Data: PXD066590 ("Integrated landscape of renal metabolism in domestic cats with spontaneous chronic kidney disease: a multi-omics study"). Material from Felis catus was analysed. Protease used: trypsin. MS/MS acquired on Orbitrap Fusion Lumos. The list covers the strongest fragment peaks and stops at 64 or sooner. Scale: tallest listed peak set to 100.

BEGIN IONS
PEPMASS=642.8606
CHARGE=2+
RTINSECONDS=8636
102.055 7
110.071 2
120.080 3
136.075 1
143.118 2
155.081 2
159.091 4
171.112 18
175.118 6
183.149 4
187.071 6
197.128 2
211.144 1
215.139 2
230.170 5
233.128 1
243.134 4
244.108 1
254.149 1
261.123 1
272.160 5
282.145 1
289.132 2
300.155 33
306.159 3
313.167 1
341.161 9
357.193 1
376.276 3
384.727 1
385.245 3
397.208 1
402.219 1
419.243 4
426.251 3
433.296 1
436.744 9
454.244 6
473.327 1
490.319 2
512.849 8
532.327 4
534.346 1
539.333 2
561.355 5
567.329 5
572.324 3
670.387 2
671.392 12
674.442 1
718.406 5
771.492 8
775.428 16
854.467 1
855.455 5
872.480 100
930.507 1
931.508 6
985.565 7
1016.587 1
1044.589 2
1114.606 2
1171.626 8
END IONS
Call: LGELPGWILMR (confidence 99%)
Elemental formula: C60H97N15O14S; Mass error: +0.5 ppm; Backbone bonds with an ion: 10 of 10; Source protein: ATP synthase F(0) complex subunit f, mitochondrial (ATP5MF, A0ABI7WET9); Location: 65-75
Peaks accounted for: 102.055 = immonium E, 143.118 = a_2, 155.081 = int PG, 159.091 = immonium W, 171.112 = b_2, 175.118 = y_1, 183.149 = int LP-CO, 187.071 = int GE, 211.144 = int LP, 215.139 = int EL-CO, 243.134 = int EL, 244.108 = int GW, 272.160 = a_3, 282.145 = b_3-H2O, 289.132 = y_2-NH3, 300.155 = b_3, 306.159 = y_2, 341.161 = int PGW, 357.193 = int GWI, 397.208 = int GELP, 402.219 = y_3-NH3, 419.243 = y_3, 436.744 = y_7++, 454.244 = int LPGW, 532.327 = y_4, 567.329 = int PGWIL, 718.406 = y_5, 775.428 = y_6, 855.455 = y_7-NH3, 872.480 = y_7, 985.565 = y_8, 1114.606 = y_9, 1171.626 = y_10